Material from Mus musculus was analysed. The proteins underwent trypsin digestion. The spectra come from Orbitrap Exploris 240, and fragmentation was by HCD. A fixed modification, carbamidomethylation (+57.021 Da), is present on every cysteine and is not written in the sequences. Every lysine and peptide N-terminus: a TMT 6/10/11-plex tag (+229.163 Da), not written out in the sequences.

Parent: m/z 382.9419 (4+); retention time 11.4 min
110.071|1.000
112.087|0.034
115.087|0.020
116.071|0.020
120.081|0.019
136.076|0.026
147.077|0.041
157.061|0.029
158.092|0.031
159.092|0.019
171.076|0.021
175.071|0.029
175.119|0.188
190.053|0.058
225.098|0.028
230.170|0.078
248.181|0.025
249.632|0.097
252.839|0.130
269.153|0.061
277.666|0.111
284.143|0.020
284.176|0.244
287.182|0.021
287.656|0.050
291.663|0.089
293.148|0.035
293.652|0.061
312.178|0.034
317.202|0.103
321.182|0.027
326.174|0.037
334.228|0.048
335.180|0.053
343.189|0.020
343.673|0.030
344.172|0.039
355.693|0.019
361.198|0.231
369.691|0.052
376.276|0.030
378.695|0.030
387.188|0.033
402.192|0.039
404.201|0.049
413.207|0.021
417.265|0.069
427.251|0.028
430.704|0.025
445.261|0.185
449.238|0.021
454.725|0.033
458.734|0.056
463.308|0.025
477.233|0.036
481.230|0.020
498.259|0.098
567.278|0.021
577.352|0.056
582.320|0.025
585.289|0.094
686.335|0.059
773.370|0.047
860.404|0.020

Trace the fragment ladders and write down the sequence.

Charge 4+ and m/z 382.9419 put the neutral mass of the precursor at 1527.738 Da.

Starting from water plus a proton (19.018), the y series reads from the C-terminus:
y1 175.119: +156.101 = R
y2 361.198: +186.079 = W
y3 498.259: +137.061 = H
y4 585.289: +87.030 = S
y5 686.335: +101.046 = T
y6 773.370: +87.035 = S
y7 860.404: +87.034 = S
MH+ minus the last y ion: 668.34 = an open gap

In the b series, reading runs from the N-terminus and begins at a proton (1.007):
b1 317.202: +316.195 = S with the terminal +229.16
b2 445.261: +128.059 = Q
b3 582.320: +137.059 = H

Joining the ladders at b 582.320 and y 860.404: 87.03 = S

Peptide: SQHSSSTSHWR | calculated mass: 1527.738 Da.

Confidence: almost certain, 99%
What each peak is:
110.071	H immonium
361.198	y2
175.119	y1
445.261	b2
317.202	b1
498.259	y3
249.632	y3²⁺
585.289	y4
291.663	b3²⁺
230.170	cleaved tag
417.265	a2
686.335	y5
335.180	b4²⁺
369.691	b5-H2O²⁺
773.370	y6
147.077	internal SS-CO
344.172	y2-NH3
326.174	b4-H2O²⁺
293.148	y4²⁺
112.087	R-NH3 immonium
387.188	y6²⁺
158.092	y1-NH3
343.673	y5²⁺
378.695	b5²⁺
175.071	internal SS
157.061	internal SS-H2O
427.251	b2-H2O
225.098	internal HS
430.704	y7²⁺
582.320	b3
413.207	b6-H2O²⁺
567.278	y4-H2O
481.230	y3-NH3
860.404	y7
343.189	y2-H2O
284.143	y4-H2O²⁺
159.092	W immonium